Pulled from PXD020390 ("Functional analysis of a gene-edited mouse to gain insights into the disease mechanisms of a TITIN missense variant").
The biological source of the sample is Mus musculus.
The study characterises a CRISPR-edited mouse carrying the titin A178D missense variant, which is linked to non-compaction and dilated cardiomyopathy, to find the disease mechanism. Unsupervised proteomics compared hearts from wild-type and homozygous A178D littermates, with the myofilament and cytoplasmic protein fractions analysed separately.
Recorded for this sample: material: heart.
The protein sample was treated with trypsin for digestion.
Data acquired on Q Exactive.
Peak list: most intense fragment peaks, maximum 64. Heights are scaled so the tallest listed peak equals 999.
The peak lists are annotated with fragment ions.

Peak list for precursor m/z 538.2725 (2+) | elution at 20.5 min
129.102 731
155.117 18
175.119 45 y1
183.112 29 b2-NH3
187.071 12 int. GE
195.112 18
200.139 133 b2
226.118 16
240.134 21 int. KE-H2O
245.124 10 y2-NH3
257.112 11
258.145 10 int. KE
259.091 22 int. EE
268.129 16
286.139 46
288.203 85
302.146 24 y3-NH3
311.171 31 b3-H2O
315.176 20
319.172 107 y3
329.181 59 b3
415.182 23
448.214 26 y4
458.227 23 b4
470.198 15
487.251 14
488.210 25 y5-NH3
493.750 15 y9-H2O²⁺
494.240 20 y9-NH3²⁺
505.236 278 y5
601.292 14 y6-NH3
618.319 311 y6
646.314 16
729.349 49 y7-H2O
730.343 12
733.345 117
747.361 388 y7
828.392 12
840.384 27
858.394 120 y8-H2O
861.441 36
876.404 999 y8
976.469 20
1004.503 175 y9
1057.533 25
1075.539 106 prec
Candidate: AKEELGEGSR
Match confidence: near certain, 99%
Modifications: none
Precursor error: -0.1 ppm
Matched intensity: 70%
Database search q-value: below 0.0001
Source protein: Trimeric intracellular cation channel type A (Tmem38a, Q3TMP8)
Protein's organism: Mus musculus
Order taken from the database: G8-S9